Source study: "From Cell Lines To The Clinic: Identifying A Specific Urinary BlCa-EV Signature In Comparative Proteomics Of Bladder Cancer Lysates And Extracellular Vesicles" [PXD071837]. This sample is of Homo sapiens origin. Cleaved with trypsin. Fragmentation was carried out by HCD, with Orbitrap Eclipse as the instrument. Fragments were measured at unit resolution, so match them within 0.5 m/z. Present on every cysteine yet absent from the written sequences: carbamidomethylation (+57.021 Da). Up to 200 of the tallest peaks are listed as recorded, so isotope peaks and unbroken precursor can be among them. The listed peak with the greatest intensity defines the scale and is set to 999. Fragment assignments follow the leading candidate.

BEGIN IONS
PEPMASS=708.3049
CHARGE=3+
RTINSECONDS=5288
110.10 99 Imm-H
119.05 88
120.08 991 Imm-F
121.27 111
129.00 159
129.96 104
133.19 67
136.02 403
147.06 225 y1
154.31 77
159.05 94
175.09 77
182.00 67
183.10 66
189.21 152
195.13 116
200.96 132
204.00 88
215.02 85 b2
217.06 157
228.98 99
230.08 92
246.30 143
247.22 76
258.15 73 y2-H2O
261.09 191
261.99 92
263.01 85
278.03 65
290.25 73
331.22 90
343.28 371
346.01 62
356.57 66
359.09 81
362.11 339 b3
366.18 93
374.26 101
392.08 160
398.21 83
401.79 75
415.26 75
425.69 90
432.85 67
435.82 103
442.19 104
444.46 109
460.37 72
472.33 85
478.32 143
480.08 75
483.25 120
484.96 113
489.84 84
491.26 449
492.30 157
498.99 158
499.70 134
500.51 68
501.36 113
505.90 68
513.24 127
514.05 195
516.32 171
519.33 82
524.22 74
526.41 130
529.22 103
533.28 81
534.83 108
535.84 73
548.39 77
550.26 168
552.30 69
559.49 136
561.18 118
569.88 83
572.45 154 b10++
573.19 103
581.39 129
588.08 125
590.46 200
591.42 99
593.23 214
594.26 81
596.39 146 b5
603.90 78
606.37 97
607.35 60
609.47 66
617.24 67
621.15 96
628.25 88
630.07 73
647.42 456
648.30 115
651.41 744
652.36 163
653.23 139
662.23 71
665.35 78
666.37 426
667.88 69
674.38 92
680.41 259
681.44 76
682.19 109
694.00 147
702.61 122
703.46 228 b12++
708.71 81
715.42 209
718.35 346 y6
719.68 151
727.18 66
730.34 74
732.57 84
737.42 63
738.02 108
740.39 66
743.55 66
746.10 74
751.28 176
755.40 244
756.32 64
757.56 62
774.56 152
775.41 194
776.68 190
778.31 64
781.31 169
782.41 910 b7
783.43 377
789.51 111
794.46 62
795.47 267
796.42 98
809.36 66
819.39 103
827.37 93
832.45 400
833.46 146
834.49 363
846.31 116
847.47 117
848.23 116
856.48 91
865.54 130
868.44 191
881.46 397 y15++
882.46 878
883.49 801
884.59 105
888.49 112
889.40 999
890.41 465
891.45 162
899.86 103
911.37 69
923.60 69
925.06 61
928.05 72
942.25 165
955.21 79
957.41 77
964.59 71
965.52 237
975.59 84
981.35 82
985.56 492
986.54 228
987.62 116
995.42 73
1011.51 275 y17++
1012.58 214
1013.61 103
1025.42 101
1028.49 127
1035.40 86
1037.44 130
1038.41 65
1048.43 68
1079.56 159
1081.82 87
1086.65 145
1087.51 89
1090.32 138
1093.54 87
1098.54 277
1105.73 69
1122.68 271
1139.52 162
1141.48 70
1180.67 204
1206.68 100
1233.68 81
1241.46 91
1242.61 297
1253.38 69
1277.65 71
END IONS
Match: TLFHPVSNSCM[Oxidation]DCNPAEK
Probability correct: 0.99
PTMs: oxidation on M11
Share of listed intensity explained: 14%
Source protein: Polypeptide N-acetylgalactosaminyltransferase-like 6 (GALNTL6, Q49A17)
Protein positions: 549-566
Protein's organism: Homo sapiens